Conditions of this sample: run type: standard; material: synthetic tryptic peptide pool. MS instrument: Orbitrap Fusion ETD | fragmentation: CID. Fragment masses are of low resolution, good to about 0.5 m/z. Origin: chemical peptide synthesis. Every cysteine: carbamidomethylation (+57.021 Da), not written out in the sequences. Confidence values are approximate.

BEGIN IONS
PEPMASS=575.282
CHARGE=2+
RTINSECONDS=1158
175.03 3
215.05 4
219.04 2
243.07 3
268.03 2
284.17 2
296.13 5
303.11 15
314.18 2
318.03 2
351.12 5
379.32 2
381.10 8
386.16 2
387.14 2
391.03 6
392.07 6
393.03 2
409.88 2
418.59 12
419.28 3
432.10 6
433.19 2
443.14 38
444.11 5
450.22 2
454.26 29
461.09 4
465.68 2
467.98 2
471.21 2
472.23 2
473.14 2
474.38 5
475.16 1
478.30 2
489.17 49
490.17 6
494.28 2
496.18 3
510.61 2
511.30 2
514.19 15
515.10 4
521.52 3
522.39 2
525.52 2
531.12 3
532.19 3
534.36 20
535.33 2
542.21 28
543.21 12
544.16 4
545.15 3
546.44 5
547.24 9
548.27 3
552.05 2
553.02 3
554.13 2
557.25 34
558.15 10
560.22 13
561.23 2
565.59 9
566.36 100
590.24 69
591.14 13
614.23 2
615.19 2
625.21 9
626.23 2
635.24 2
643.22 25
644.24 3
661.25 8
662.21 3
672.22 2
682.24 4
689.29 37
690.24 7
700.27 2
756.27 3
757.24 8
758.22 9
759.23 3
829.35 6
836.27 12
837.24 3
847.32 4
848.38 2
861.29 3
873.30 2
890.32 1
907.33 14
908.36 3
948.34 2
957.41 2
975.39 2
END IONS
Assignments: y1 +R 175.03; y2 +Q 303.11; y3 +E 432.10; y4 +G 489.17; y5 +T 590.24; y6 +V 689.29; y7 +M[Oxidation] 836.27; y7(2+) 418.59; y8 +A 907.33; y8(2+) 454.26; b2 +EL 243.07; b4 +AM[Oxidation] 461.09; b5 +V 560.22; b6 +T 661.25; b8 +GE 847.32; b9 +Q 975.39; y4-18 471.21; b3-18 296.13; b4-18 443.14; b5-18 542.21; b6-18 643.22; b7-18 700.27; b8-18 829.35; a2 215.05; a5 532.19; precursor-18(2+) 566.36; b4-18 iso1 444.11; y4 iso1 490.17; b5-18 iso1 543.21; b5 iso1 561.23; y5 iso1 591.14; b6-18 iso1 644.24; b6 iso1 662.21; y6 iso1 690.24; y7 iso1 837.24; b8 iso1 848.38; y8 iso1 908.36
Best match: ELAM[Oxidation]VTGEQR
Probability: 0.99
Alternatives: -
Mods: oxidation on M4 | Molecular formula: C46H80N14O18S | Calculated mass: 1148.5496 Da | Backbone bonds with an ion: 8 of 9 | Neutral mass: 1148.549 Da | Termini: one end was not made by the enzyme | Residues whose order the peaks leave open: E1-L2